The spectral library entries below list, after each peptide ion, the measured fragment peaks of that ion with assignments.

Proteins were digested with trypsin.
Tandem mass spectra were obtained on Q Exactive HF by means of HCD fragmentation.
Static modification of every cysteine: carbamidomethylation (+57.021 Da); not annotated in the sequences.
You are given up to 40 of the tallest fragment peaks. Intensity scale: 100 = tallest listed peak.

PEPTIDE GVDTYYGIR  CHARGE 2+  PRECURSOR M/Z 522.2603
BEGIN PEAKS
120.081(40)
129.102(94) [a2]
130.065(9)
130.086(15)
132.081(6)
136.076(100) [Y immonium]
147.113(23)
157.097(16) [b2]
159.091(31)
170.060(9)
175.119(24) [y1]
185.165(8)
186.126(6)
201.123(6)
207.112(23)
235.109(15)
241.133(15)
258.160(31)
288.203(6) [y2]
299.138(12)
305.185(7)
345.224(8) [y3]
508.288(17) [y4]
514.282(9)
515.367(13)
546.325(7)
605.287(7)
630.393(12)
671.350(16) [y5]
677.363(8)
718.373(13)
741.429(6)
759.436(58)
772.398(17) [y6]
808.406(12)
858.504(24)
869.416(7)
879.440(7)
881.433(6)
887.425(38) [y7]
END PEAKS
Estimated probability: 0.99

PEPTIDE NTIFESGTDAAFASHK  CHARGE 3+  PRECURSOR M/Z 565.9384
BEGIN PEAKS
120.081(100) [F immonium]
129.066(13)
129.102(13) [y1-H2O]
136.075(10)
143.081(27) [internal-AA]
147.113(13) [y1]
171.076(35)
187.144(18)
188.103(58) [a2]
198.087(39) [b2-H2O]
199.071(8) [b2-NH3]
216.098(59) [b2]
225.098(8) [internal-SH]
233.164(28) [internal-IF-CO]
249.123(49) [internal-FE-CO]
261.159(18) [internal-IF]
266.161(10) [y2-H2O]
277.118(37) [internal-FE]
283.176(10)
284.171(26) [y2]
311.171(24) [b3-H2O]
329.183(13) [b3]
371.203(22) [y3]
442.240(29) [y4]
537.254(9) [y11-H2O++]
546.258(13) [y11++]
589.309(46) [y5]
601.774(10) [y12-H2O++]
660.345(40) [y6]
675.305(9)
684.314(10) [y13++]
731.382(29) [y7]
846.409(30) [y8]
947.452(14) [y9]
1004.478(24) [y10]
1017.427(11)
1073.496(10) [y11-H2O]
1091.508(57) [y11]
1202.539(8) [y12-H2O]
1220.553(18) [y12]
END PEAKS
Estimated probability: 0.99

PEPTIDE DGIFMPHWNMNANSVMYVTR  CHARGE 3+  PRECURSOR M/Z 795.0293
BEGIN PEAKS
120.081(100) [F immonium]
129.102(16)
136.075(34) [Y immonium]
144.080(15)
157.133(17)
159.092(18) [W immonium]
175.119(28) [y1]
185.128(39)
201.086(20)
223.107(14)
228.678(13)
235.119(35) [internal-PH]
256.164(23)
258.144(17) [a3]
286.140(41) [b3]
348.154(12)
385.205(12)
515.330(18)
538.299(32) [y4]
630.359(19)
669.337(75) [y5]
743.446(19)
768.406(31) [y6]
853.407(16)
855.443(34) [y7]
871.440(16)
872.481(28)
901.905(12) [y15-NH3++]
902.419(12)
910.424(16) [y15++]
969.479(42) [y8]
987.508(50)
1040.517(19) [y9]
1058.549(58)
1154.565(14) [y10]
1205.617(54)
1334.639(16)
1399.649(22) [y12]
1405.702(17)
1585.730(20) [y13]
END PEAKS
Estimated probability: 0.99

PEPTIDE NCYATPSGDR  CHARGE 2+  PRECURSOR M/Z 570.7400
BEGIN PEAKS
129.102(10)
132.077(75)
133.043(9) [C(cam) immonium]
136.076(32) [Y immonium]
158.092(7) [y1-NH3]
175.119(31) [y1]
217.081(10)
245.077(17)
247.087(17) [a2]
258.055(11) [b2-NH3]
266.130(7) [y5++]
275.081(60) [b2]
296.106(11)
316.114(6)
330.104(7)
347.131(14)
362.692(12)
375.234(10)
413.215(7)
417.167(5)
421.118(6) [b3-NH3]
434.200(6) [y4]
438.144(24) [b3]
448.733(6)
513.247(5) [y5-H2O]
514.225(12) [y5-NH3]
526.225(6)
531.252(93) [y5]
554.227(5)
562.279(5)
587.315(57)
632.299(47) [y6]
685.324(7) [y7-H2O]
703.337(90) [y7]
724.374(17)
825.429(8)
848.388(6) [y8-H2O]
866.401(100) [y8]
896.459(7)
1036.413(13)
END PEAKS
Estimated probability: 0.99

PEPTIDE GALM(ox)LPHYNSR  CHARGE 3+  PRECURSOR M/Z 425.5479
BEGIN PEAKS
120.081(44)
129.066(25) [b2]
129.102(24)
130.086(12)
136.076(25) [Y immonium]
144.081(11)
147.113(23)
162.102(7)
165.102(7)
166.061(33)
173.128(17)
175.119(30) [y1]
180.102(9)
187.144(9)
201.123(12)
207.124(20)
209.139(14)
233.132(7)
235.119(75)
237.135(12)
244.093(8)
257.161(7)
261.127(7) [y4-H2O++]
272.171(13)
294.181(24)
338.662(8) [y5++]
376.724(89)
387.189(14) [y6++]
387.272(9)
407.266(15)
506.334(8)
516.314(45)
539.254(7) [y4]
574.370(14)
607.384(12)
615.382(100)
722.406(19)
752.440(27)
773.368(21) [y6]
779.428(34)
END PEAKS
Estimated probability: 0.99

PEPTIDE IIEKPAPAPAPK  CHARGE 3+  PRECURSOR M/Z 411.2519
BEGIN PEAKS
129.102(39) [y1-H2O]
136.076(18)
141.102(7) [internal-PA-CO]
147.113(4) [y1]
159.113(100)
169.097(8) [internal-PA]
175.071(3)
175.119(8)
187.108(26)
199.180(18) [a2]
206.631(3) [y4++]
226.155(3) [y2-H2O]
227.176(4) [b2]
240.134(14) [internal-APA]
244.165(20) [y2]
256.127(4)
262.152(4)
274.138(6)
290.677(3) [y6++]
315.202(3) [y3]
337.187(5) [internal-PAPA]
361.221(11)
374.723(5) [y8++]
426.234(4) [internal-EKPA]
438.769(4) [y9++]
457.216(3)
460.289(8)
474.242(7)
483.291(4) [y5]
494.226(3)
547.320(13)
580.346(17) [y6]
593.298(3)
616.343(4)
634.351(96) [y7-NH3]
644.332(3)
651.382(3) [y7]
652.399(4) [b6]
709.318(8)
748.435(31) [y8]
END PEAKS
Estimated probability: 0.99